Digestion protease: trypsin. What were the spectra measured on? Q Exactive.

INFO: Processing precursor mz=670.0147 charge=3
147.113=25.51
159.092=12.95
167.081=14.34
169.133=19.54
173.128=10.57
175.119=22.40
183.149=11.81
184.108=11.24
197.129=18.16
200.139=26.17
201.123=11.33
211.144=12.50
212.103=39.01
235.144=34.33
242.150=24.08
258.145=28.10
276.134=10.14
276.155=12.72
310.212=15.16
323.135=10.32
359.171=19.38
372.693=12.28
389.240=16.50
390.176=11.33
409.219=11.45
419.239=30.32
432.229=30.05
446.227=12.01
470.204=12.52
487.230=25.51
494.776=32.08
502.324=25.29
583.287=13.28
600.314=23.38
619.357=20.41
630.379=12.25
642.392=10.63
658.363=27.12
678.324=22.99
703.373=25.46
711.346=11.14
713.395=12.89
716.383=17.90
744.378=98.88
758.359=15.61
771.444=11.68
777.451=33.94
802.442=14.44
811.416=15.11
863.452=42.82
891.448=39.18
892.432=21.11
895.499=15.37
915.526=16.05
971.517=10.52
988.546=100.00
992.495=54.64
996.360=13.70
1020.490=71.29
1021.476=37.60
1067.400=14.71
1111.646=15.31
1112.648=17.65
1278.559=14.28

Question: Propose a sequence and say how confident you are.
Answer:
#1 YVRPGNGFEPNFQLLEK [99%]

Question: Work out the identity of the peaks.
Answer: 147.113 -> y1 +K; 276.155 -> y2 +E; 389.240 -> y3 +L; 502.324 -> y4 +L; 630.379 -> y5 +Q; 777.451 -> y6 +F; 988.546 -> y8 +PN; 494.776 -> y8^2+; 419.239 -> b3 +YVR; 744.378 -> b7; 372.693 -> b7^2+; 891.448 -> b8 +F; 446.227 -> b8^2+; 1020.490 -> b9 +E; 258.145 -> y2-H2O; 971.517 -> y8-NH3; 235.144 -> a2; 716.383 -> a7; 863.452 -> a8; 992.495 -> a9; 184.108 -> internal PN-CO; 212.103 -> internal PN; 242.150 -> internal QL; 276.134 -> internal FQ; 359.171 -> internal PNF; 390.176 -> internal NFQ; 487.230 -> internal PNFQ; 600.314 -> internal PNFQL; 713.395 -> internal PNFQLL

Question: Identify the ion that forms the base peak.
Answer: m/z 988.546 corresponds to y8, i.e. the last 8 residues (PNFQLLEK), charge 1+.

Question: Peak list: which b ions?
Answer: b3, b7, b8 and b9.

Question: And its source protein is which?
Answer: Glutathione peroxidase (GPX, E6ZG62), residues 40 to 56.

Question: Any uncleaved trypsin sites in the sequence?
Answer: There are none.